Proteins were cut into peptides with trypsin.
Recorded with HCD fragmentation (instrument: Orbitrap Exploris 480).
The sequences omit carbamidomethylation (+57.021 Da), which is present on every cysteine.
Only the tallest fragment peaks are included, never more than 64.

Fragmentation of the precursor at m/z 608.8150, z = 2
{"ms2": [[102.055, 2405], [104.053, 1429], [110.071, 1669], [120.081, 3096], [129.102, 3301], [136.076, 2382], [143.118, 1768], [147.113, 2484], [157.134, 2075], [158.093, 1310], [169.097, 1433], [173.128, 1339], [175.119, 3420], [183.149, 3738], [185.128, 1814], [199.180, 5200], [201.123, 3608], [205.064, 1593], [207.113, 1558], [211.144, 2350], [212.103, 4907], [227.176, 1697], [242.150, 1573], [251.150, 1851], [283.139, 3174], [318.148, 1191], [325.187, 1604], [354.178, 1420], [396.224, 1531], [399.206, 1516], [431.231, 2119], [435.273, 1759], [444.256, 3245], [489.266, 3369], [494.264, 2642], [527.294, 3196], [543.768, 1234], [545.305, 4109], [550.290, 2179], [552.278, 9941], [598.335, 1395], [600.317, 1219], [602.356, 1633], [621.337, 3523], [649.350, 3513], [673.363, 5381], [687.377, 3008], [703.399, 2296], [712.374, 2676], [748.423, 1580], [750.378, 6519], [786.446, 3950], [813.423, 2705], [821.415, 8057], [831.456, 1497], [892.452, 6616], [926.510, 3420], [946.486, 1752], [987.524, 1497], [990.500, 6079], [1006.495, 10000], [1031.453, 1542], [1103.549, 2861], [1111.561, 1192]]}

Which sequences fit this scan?
1. LPNAAEADFIR, probability 90%

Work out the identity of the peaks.
102.055 is imm(E), 120.081 is imm(F), 158.093 is y1-17, 175.119 is y1, 183.149 is a2, 211.144 is b2, 283.139 is int(PNA), 325.187 is b3, 354.178 is int(PNAA), 396.224 is b4, 435.273 is y3, 543.768 is y10-17^2, 552.278 is y10^2, 621.337 is y5, 750.378 is y6, 821.415 is y7, 892.452 is y8, 1006.495 is y9, 1103.549 is y10
Likely co-fragmented peptide: LLGM(ox)IQTPATR, 2+, precursor 608.84. Ions: 227.176 is b2, 431.231 is b4, 444.256 is y4, 545.305 is y5, 673.363 is y6, 786.446 is y7, 990.500 is y9